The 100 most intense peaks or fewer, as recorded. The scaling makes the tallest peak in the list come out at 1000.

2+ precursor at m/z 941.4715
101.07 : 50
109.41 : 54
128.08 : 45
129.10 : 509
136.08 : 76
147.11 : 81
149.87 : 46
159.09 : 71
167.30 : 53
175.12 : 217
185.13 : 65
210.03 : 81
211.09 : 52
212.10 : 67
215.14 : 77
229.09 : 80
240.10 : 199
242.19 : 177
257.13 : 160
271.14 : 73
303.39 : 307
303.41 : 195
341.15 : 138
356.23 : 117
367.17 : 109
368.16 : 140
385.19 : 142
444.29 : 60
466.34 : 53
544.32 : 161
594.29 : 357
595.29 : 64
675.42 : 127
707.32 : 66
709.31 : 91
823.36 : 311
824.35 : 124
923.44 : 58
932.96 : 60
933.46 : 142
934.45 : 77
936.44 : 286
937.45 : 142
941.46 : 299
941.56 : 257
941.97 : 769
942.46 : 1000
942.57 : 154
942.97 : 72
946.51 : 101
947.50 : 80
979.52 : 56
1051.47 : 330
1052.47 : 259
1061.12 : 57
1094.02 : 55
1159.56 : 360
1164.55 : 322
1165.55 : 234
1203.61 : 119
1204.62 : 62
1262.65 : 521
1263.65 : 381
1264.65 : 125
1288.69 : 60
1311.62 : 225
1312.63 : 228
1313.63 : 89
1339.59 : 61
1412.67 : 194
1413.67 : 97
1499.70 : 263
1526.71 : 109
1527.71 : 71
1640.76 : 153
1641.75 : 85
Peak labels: y1 +R = 175.12, y6 = 594.29, y7 +D = 709.31, y8 +N = 823.36, y9 +I = 936.44, y10 +D = 1051.47, y11 +L = 1164.55, y12 +F = 1311.62, y13 +T = 1412.67, y14 +N = 1526.71, y15 +N = 1640.76, b2 +LK = 242.19, b3 +N = 356.23, b8 = 946.51, prec-NH3^2+ = 932.96, y6 M+1 = 595.29, y9 M+1 = 937.45, y10 M+1 = 1052.47, y11 M+1 = 1165.55, y12 M+1 = 1312.63, y12 M+2 = 1313.63, y13 M+1 = 1413.67, y14 M+1 = 1527.71, y15 M+1 = 1641.75
Sequences that fit: {"LKNNTFLDINDGSTSSR": "firm"}
Mods: none | Theoretical neutral mass: 1880.9228 Da | Share of listed intensity explained: 34% | Cleavages seen: 11 of 16 | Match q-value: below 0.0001 | Source protein: asparagine--tRNA ligase (AsnRS-m, Q7JZR5) | Location: 39-55 | Organism: Drosophila melanogaster | Observed mass: 1880.928 Da

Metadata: Sampled organism(s): Drosophila melanogaster. Proteolytic enzyme: trypsin. Precursor fragmentation: HCD.